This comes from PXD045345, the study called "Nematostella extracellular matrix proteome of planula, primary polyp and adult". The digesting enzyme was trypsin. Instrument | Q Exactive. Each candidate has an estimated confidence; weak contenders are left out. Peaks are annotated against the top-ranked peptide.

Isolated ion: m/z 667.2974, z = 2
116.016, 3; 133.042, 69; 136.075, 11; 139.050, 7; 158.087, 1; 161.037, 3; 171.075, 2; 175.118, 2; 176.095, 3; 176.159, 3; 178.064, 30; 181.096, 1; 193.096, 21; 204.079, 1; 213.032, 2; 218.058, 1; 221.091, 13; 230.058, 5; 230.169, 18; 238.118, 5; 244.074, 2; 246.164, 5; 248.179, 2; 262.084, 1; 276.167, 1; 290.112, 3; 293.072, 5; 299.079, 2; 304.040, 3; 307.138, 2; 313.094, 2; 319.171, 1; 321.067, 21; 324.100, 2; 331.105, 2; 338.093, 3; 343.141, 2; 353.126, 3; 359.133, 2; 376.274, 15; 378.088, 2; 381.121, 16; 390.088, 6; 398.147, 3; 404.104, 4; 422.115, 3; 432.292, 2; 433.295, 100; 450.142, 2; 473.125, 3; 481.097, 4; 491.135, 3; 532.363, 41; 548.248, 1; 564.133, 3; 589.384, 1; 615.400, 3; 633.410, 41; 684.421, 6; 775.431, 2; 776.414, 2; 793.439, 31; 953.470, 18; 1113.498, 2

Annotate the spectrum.
376.274 [y_1]; 433.295 [y_2]; 532.363 [y_3]; 633.410 [y_4]; 793.439 [y_5]; 953.470 [y_6]; 1113.498 [y_7]; 221.091 [b_2]; 381.121 [b_3]; 615.400 [y_4-H2O]; 775.431 [y_5-H2O]; 776.414 [y_5-NH3]; 548.248 [y_7-H2O^2]; 193.096 [a_2]; 353.126 [a_3]; 244.074 [int C(cam)T-H2O]; 262.084 [int C(cam)T]; 293.072 [int C(cam)C(cam)-CO]; 321.067 [int C(cam)C(cam)]; 324.100 [int YC(cam)]; 404.104 [int C(cam)C(cam)T-H2O]; 422.115 [int C(cam)C(cam)T]; 481.097 [int C(cam)C(cam)C(cam)]; 133.042 [C(cam) immonium]; 136.075 [Y immonium]; 230.169 [cleaved tag]

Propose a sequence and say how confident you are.
GYC(cam)C(cam)C(cam)TVGK(tmt) (very strong, 99%)

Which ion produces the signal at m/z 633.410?
Ion y_4 is the peak at m/z 633.410: the last 4 residues (TVGK), charge 1+.

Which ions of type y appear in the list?
y1, y2, y3, y4, y5, y6 and y7.

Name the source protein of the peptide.
Uncharacterized protein (NEMVEDRAFT_v1g112718, A7SBZ0), residues 84 to 92.

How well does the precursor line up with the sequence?
The calculated m/z is 667.2987, so the error is -1.9 ppm.